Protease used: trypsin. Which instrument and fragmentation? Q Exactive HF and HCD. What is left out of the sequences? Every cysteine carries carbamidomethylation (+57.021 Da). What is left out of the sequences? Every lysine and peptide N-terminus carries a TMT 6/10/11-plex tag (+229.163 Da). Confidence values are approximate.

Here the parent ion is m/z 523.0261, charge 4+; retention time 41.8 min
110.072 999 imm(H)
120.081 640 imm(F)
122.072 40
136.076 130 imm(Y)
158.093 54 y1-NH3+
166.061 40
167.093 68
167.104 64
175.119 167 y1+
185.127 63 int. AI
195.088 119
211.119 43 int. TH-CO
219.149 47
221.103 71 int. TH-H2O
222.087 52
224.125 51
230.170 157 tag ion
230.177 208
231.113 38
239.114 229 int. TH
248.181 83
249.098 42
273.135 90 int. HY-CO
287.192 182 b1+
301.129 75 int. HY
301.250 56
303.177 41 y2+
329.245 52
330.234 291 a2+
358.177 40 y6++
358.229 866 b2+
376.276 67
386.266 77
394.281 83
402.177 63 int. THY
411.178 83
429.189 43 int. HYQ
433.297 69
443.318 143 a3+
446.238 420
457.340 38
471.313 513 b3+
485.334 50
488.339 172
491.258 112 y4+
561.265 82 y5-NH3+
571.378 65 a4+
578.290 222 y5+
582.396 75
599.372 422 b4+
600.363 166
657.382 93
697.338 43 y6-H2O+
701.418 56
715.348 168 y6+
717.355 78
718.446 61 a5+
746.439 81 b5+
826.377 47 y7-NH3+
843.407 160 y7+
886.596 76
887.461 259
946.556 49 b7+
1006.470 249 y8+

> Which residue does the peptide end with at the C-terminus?
It is arginine (R).

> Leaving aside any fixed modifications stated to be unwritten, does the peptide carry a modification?
No modifications to list.

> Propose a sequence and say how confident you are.
GAIQFVTHYQHSSTQR (0.99)